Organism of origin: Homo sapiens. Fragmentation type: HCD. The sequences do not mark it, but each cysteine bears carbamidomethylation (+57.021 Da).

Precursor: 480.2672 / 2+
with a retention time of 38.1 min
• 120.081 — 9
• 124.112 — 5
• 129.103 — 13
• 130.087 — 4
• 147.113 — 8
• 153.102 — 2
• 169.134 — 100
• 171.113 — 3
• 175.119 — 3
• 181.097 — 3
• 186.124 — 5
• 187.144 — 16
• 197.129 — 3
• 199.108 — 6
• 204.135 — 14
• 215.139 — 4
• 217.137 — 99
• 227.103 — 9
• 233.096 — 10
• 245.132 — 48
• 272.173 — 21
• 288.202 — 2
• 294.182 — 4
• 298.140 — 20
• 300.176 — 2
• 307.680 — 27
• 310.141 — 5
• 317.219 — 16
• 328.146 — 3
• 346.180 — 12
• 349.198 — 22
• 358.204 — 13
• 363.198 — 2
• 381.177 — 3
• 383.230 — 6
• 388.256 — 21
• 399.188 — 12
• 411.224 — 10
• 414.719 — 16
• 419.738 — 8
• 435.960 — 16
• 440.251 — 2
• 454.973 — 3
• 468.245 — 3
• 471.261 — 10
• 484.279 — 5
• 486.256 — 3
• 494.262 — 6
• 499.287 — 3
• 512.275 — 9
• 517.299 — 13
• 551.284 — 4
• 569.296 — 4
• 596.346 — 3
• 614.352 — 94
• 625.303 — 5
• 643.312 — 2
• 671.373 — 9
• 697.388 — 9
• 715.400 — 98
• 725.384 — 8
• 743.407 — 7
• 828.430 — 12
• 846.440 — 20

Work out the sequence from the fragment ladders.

A precursor at m/z 480.2672 with charge 2+ means a neutral mass of 958.520 Da.

Reading from the C-terminal end, the y series starts at water plus a proton (19.018):
y1 147.113: +128.095 = K
y2 204.135: +57.022 = G
y3 317.219: +113.084 = L/I
y4 388.256: +71.037 = A
y5 517.299: +129.043 = E
y6 614.352: +97.053 = P
y7 715.400: +101.048 = T
y8 846.440: +131.040 = M
Step from the final y ion to the whole peptide (MH+): 113.09 = L/I

b series, N-terminal end first, starting from the mass of a proton (1.007):
b2 245.132: +244.125 = a gap that could be F + P, or L/I + M
b3 346.180: +101.048 = T
b(n) 643.312: +297.132 = a gap, left open
The last b ion falls 298.20 short of MH+ minus water, which corresponds to a gap, left open

The matching sequence is LMTPEALGK, which has a calculated mass of 958.516 Da. These steps cannot tell L from I.

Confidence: almost certain
Ion assignments: {"129.103": "y1-H2O", "130.087": "y1-NH3", "147.113": "y1", "171.113": "int LG", "181.097": "int TP-H2O", "186.124": "y2-H2O", "199.108": "int TP", "204.135": "y2", "217.137": "a2", "227.103": "int PE", "233.096": "int MT", "245.132": "b2", "298.140": "int PEA", "307.680": "y6++", "317.219": "y3", "346.180": "b3", "349.198": "y7-H2O++", "358.204": "y7++", "388.256": "y4", "399.188": "int TPEA", "411.224": "int PEAL", "414.719": "y8-H2O++", "468.245": "int PEALG", "471.261": "precursor-H2O++", "499.287": "y5-H2O", "517.299": "y5", "596.346": "y6-H2O", "614.352": "y6", "625.303": "b6-H2O", "643.312": "b6", "697.388": "y7-H2O", "715.400": "y7", "828.430": "y8-H2O", "846.440": "y8"}